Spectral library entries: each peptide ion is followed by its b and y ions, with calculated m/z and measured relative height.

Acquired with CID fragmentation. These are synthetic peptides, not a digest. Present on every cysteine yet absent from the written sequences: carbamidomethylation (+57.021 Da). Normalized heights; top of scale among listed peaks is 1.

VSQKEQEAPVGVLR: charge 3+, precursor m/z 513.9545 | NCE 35
187.108 : 0.04 <b2>
288.203 : 0.02 <y2>
320.711 : 0.93 <y6++>
350.685 : 0.02 <b6++>
356.229 : 0.10 <y7++>
387.271 : 0.04 <y3>
415.206 : 0.11 <b7++>
443.261 : 0.05 <b4>
444.293 : 0.29 <y4>
450.725 : 0.68 <b8++>
499.251 : 0.09 <b9++>
543.361 : 0.09 <y5>
548.785 : 0.16 <b10++>
577.296 : 0.03 <b11++>
613.349 : 0.05 <y11++>
626.830 : 0.02 <b12++>
640.414 : 1.00 <y6>
677.378 : 0.34 <y12++>
683.372 : 0.01 <b13++>
700.362 : 0.01 <b6>
711.451 : 0.05 <y7>
720.894 : 0.22 <y13++>
829.405 : 0.07 <b7>
840.494 : 0.03 <y8>
900.442 : 0.35 <b8>

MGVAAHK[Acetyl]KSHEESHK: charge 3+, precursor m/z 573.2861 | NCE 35
189.069 : 0.03 <b2>
288.138 : 0.04 <b3>
359.175 : 0.01 <b4>
371.204 : 0.02 <y3>
427.194 : 0.01 <y7++>
430.212 : 0.01 <b5>
433.239 : 0.01 <b8++>
476.755 : 0.02 <b9++>
500.246 : 0.01 <y4>
545.285 : 0.05 <b10++>
567.271 : 1.00 <b6>
609.806 : 0.02 <b11++>
629.289 : 0.02 <y5>
644.823 : 0.08 <y10++>
674.327 : 0.06 <b12++>
680.342 : 0.09 <y11++>
715.860 : 0.20 <y12++>
717.843 : 0.02 <b13++>
737.376 : 0.02 <b7>
765.395 : 0.03 <y13++>
766.348 : 0.01 <y6>
786.373 : 0.26 <b14++>
793.905 : 0.19 <y14++>
853.380 : 0.02 <y7>
865.471 : 0.02 <b8>

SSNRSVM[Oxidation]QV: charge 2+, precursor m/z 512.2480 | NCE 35
246.145 : 0.12 <y2>
389.679 : 0.10 <b7++>
393.180 : 0.35 <y3>
425.216 : 0.07 <y7++>
445.215 : 0.50 <b4>
453.709 : 1.00 <b8++>
468.732 : 0.04 <y8++>
492.249 : 0.06 <y4>
532.247 : 0.04 <b5>
579.281 : 0.05 <y5>
631.316 : 0.44 <b6>
735.382 : 0.03 <y6>
778.351 : 0.62 <b7>
849.425 : 0.06 <y7>
906.410 : 0.05 <b8>